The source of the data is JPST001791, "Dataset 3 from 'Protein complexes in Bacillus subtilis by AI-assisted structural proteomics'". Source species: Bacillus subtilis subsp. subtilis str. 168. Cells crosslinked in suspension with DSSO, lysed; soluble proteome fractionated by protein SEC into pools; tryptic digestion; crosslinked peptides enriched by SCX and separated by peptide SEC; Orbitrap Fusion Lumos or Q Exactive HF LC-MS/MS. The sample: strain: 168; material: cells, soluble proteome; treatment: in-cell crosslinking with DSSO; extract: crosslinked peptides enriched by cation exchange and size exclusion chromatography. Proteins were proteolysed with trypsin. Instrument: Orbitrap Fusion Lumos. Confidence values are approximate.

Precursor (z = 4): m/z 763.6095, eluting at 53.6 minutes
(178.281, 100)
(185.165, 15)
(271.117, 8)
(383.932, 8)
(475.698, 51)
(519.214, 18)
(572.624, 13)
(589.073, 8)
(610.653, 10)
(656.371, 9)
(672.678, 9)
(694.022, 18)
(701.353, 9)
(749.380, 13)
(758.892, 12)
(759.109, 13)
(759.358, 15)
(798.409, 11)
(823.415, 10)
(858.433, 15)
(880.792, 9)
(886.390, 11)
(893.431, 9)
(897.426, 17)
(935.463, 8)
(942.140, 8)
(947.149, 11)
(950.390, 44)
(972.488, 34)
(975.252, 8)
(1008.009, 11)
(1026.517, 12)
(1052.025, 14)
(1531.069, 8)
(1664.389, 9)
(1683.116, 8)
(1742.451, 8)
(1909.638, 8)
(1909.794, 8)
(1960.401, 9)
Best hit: GAQTASHMIKPDLFFALDASPANDM[+15.9949]SGDK (prob. 60%)
Assignments: 950.390 y9, 475.698 y9^2, 519.214 y10^2, 897.426 b9, 749.380 b14^2, 858.433 b16^2, 572.624 b16^3, 972.488 b18^2, 1008.009 b19^2, 701.353 b20^3, 886.390 y9-CH4SO, 759.109 precursor-H2O^4, 759.358 precursor-NH3^4